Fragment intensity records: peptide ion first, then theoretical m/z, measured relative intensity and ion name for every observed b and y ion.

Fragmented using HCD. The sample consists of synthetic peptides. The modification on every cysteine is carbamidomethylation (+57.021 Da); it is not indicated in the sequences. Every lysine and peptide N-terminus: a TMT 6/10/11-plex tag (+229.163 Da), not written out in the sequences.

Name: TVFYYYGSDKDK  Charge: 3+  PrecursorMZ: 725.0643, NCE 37
331.218 / 45 [b_1]
376.276 / 100 [y_1]
424.784 / 51 [y_3^2]
430.286 / 40 [b_2]
482.297 / 4 [y_4^2]
491.303 / 14 [y_2]
525.813 / 6 [y_5^2]
554.324 / 14 [y_6^2]
577.355 / 42 [b_3]
635.856 / 13 [y_7^2]
717.387 / 23 [y_8^2]
740.418 / 40 [b_4]
798.919 / 15 [y_9^2]
848.561 / 7 [y_3]
872.453 / 22 [y_10^2]
899.459 / 23 [b_11^2]
903.481 / 27 [b_5]
921.988 / 11 [y_11^2]
1066.545 / 8 [b_6]
1107.641 / 14 [y_6]
1270.704 / 15 [y_7]
1325.625 / 12 [b_9]
1433.768 / 9 [y_8]
1596.831 / 6 [y_9]

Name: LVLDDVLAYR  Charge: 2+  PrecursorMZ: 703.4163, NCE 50
175.119 / 89 [y_1]
338.182 / 18 [y_2]
343.254 / 90 [b_1]
409.219 / 13 [y_3]
442.323 / 56 [b_2]
522.303 / 9 [y_4]
555.407 / 17 [b_3]
621.372 / 41 [y_5]
670.434 / 28 [b_4]
736.399 / 18 [y_6]
785.461 / 100 [b_5]
851.426 / 2 [y_7]
884.529 / 8 [b_6]
964.510 / 1 [y_8]
1063.578 / 1 [y_9]

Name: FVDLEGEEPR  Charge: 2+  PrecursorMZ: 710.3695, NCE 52
175.119 / 96 [y_1]
272.172 / 100 [y_2]
377.239 / 42 [b_1]
401.214 / 3 [y_3]
476.307 / 9 [b_2]
587.278 / 5 [y_5]
591.334 / 50 [b_3]
704.418 / 6 [b_4]
829.405 / 3 [y_7]
833.461 / 3 [b_5]
890.482 / 2 [b_6]

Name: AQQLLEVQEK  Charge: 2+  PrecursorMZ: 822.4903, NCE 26
301.207 / 61 [b_1]
376.276 / 99 [y_1]
429.266 / 61 [b_2]
505.318 / 51 [y_2]
557.324 / 67 [b_3]
633.377 / 78 [y_3]
670.409 / 85 [b_4]
672.390 / 6 [y_9^2]
732.445 / 79 [y_4]
783.493 / 79 [b_5]
861.488 / 81 [y_5]
912.535 / 100 [b_6]
974.572 / 84 [y_6]
1011.604 / 65 [b_7]
1087.656 / 57 [y_7]
1139.662 / 35 [b_8]
1215.715 / 37 [y_8]
1268.705 / 51 [b_9]
1343.773 / 38 [y_9]

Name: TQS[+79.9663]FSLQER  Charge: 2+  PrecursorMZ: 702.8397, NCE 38
175.119 / 100 [y_1]
304.162 / 12 [y_2]
331.218 / 31 [b_1]
432.220 / 12 [y_3]
459.276 / 22 [b_2]
545.304 / 10 [y_4]
632.336 / 20 [y_5]
779.405 / 24 [y_6]
860.375 / 2 [b_5]
1101.518 / 1 [b_7]

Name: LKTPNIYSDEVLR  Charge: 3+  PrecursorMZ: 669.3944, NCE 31
175.119 / 57 [y_1]
343.254 / 14 [b_1]
350.760 / 29 [b_2^2]
401.284 / 71 [b_3^2]
506.831 / 57 [b_5^2]
516.314 / 57 [y_4]
563.373 / 57 [b_6^2]
644.905 / 14 [b_7^2]
718.373 / 29 [y_6]
745.935 / 100 [b_9^2]
810.456 / 86 [b_10^2]
832.464 / 29 [y_12^2]
859.990 / 43 [b_11^2]
881.436 / 43 [y_7]
916.532 / 14 [b_12^2]
1205.616 / 43 [y_10]

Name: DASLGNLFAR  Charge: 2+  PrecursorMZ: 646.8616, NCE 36
175.119 / 38 [y_1]
246.156 / 5 [y_2]
345.197 / 30 [b_1]
393.224 / 6 [y_3]
416.234 / 11 [b_2]
503.266 / 23 [b_3]
506.309 / 5 [y_4]
616.350 / 20 [b_4]
620.352 / 3 [y_5]
673.372 / 27 [b_5]
677.373 / 14 [y_6]
787.415 / 100 [b_6]
790.457 / 11 [y_7]
877.489 / 21 [y_8]
900.499 / 51 [b_7]
948.526 / 78 [y_9]
1047.567 / 18 [b_8]
1118.604 / 14 [b_9]

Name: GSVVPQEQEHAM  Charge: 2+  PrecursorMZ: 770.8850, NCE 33
221.095 / 2 [y_2]
287.192 / 2 [b_1]
358.154 / 27 [y_3]
374.224 / 5 [b_2]
473.292 / 24 [b_3]
487.197 / 6 [y_4]
572.361 / 100 [b_4]
584.277 / 2 [y_10^2]
615.255 / 4 [y_5]
660.841 / 51 [b_10^2]
696.359 / 36 [b_11^2]
744.298 / 3 [y_6]
797.472 / 12 [b_6]
926.514 / 17 [b_7]
969.409 / 15 [y_8]
1054.573 / 13 [b_8]
1183.616 / 35 [b_9]

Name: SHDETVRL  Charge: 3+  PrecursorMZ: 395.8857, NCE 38
132.102 / 2 [y_1]
227.634 / 100 [b_2^2]
285.148 / 71 [b_3^2]
288.203 / 17 [y_2]
317.202 / 71 [b_1]
349.669 / 17 [b_4^2]
387.271 / 24 [y_3]
400.193 / 7 [b_5^2]
435.227 / 3 [y_7^2]
454.261 / 31 [b_2]
488.319 / 40 [y_4]
569.288 / 12 [b_3]
617.362 / 23 [y_5]
698.331 / 2 [b_4]
732.389 / 16 [y_6]
799.378 / 1 [b_5]

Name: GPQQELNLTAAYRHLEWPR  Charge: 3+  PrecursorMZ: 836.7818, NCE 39
175.119 / 17 [y_1]
272.172 / 14 [y_2]
287.192 / 15 [b_1]
384.244 / 1 [b_2]
458.251 / 25 [y_3]
512.303 / 14 [b_3]
578.804 / 2 [y_8^2]
587.294 / 4 [y_4]
640.362 / 11 [b_4]
700.378 / 7 [y_5]
756.907 / 2 [y_12^2]
769.404 / 19 [b_5]
813.929 / 3 [y_13^2]
837.437 / 100 [y_6]
870.471 / 7 [y_14^2]
882.488 / 10 [b_6]
904.984 / 3 [b_14^2]
961.526 / 4 [b_15^2]
996.531 / 12 [b_7]
1026.047 / 8 [b_16^2]
1109.615 / 2 [b_8]
1111.577 / 6 [y_18^2]
1167.613 / 5 [b_18^2]
1515.800 / 2 [b_12]

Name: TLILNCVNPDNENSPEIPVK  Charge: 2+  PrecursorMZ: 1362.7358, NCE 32
331.218 / 7 [b_1]
376.276 / 25 [y_1]
444.302 / 16 [b_2]
475.344 / 2 [y_2]
557.386 / 25 [b_3]
572.397 / 100 [y_3]
670.470 / 17 [b_4]
685.481 / 14 [y_4]
784.513 / 12 [b_5]
911.576 / 23 [y_6]
944.544 / 13 [b_6]
998.608 / 7 [y_7]
1043.612 / 16 [b_7]
1112.651 / 6 [y_8]
1157.655 / 27 [b_8]
1241.694 / 1 [y_9]
1355.737 / 6 [y_10]
1369.735 / 6 [b_10]
1567.817 / 6 [y_12]
1612.820 / 2 [b_12]
1681.859 / 2 [y_13]
1726.863 / 1 [b_13]

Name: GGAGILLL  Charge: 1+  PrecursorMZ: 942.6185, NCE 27
287.192 / 5 [b_1]
344.213 / 6 [b_2]
415.250 / 15 [b_3]
472.272 / 16 [b_4]
585.356 / 75 [b_5]
698.440 / 97 [b_6]
811.524 / 100 [b_7]

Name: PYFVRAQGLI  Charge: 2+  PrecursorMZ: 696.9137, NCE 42
132.102 / 21 [y_1]
245.186 / 13 [y_2]
446.766 / 28 [b_5^2]
490.286 / 56 [b_2]
546.314 / 8 [b_7^2]
574.824 / 15 [b_8^2]
637.355 / 100 [b_3]
657.404 / 8 [y_6]
736.423 / 49 [b_4]
756.473 / 14 [y_7]
903.541 / 26 [y_8]
963.561 / 14 [b_6]
1066.604 / 19 [y_9]